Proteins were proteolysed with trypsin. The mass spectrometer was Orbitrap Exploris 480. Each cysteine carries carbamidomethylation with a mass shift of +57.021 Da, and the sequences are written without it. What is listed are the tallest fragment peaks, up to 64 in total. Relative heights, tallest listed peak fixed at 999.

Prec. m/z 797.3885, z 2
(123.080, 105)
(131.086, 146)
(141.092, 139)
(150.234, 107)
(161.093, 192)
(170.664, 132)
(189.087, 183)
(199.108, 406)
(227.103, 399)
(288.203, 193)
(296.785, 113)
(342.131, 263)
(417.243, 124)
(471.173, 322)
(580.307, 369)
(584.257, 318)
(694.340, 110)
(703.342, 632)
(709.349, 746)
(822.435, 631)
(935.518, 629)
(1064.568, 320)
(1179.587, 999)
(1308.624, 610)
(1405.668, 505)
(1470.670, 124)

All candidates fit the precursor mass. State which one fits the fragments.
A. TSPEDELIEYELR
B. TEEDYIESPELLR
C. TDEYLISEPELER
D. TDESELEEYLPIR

A
Per candidate, the matched b and y ions number 12 for A, 1 for B, 1 for C and 1 for D.

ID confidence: almost certain
What each peak is:
161.093  a2
189.087  b2
199.108  internal PE-28
227.103  internal PE
288.203  y2
342.131  internal PED
417.243  y3
471.173  internal PEDE
580.307  y4
584.257  internal PEDEL
694.340  y11-18^2+
703.342  y11^2+
709.349  y5
822.435  y6
935.518  y7
1064.568  y8
1179.587  y9
1308.624  y10
1405.668  y11